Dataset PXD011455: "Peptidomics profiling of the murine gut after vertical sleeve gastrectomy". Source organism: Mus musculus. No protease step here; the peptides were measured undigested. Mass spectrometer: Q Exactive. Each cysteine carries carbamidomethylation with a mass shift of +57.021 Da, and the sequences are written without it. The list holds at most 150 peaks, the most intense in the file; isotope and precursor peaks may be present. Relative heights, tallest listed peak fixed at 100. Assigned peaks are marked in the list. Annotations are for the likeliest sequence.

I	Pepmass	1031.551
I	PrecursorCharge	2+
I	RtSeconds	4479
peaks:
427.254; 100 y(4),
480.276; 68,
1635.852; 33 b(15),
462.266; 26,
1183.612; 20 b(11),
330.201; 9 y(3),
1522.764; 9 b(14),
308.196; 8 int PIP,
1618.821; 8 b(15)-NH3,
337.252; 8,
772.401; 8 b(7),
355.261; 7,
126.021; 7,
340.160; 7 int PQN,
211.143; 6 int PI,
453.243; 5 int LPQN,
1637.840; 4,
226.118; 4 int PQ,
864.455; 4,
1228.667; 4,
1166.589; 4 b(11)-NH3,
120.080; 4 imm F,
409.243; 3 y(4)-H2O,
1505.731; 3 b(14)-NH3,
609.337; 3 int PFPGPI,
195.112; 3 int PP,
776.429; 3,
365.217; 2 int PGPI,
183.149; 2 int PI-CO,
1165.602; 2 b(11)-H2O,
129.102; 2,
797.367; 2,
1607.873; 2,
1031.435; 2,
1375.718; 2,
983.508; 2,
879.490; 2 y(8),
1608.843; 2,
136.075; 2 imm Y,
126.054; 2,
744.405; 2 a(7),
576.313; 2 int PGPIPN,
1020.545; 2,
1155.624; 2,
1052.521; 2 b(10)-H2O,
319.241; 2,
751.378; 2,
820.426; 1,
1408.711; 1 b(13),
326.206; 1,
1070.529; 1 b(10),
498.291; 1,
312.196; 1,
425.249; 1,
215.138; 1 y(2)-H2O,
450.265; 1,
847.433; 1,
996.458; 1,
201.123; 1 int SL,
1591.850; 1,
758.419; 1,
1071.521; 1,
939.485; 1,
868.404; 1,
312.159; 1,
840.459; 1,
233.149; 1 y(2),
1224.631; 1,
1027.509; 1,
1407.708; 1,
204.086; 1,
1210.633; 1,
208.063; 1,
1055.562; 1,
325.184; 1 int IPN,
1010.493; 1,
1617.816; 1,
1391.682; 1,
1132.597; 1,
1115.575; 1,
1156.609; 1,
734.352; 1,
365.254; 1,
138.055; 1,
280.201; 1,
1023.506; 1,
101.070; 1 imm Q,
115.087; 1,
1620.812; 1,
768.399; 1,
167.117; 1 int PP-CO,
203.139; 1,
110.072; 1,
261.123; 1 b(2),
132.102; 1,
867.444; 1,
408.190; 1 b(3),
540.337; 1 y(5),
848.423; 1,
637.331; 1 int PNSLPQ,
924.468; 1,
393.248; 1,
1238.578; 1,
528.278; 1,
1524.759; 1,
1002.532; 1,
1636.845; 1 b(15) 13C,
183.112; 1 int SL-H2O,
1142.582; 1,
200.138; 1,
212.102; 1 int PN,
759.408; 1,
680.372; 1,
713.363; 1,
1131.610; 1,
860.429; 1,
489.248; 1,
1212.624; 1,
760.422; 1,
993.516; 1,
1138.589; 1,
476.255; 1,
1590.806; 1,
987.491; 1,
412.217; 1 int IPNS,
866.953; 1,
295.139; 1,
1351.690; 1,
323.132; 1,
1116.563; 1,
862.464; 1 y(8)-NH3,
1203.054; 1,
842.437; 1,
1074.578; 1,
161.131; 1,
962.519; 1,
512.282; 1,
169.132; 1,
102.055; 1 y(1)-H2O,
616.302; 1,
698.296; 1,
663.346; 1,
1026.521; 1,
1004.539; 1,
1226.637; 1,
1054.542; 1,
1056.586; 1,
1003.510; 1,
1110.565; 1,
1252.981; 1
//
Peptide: YPFPGPIPNSLPQNIPPLT
Conf.: 99%
Formula: C99H148N22O26 | Calculated monoisotopic mass: 2061.0935 Da | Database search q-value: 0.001 | Protein: Beta-casein (CSN2, P02666) | Residues: 75-93 | Observed mass: 2061.087 Da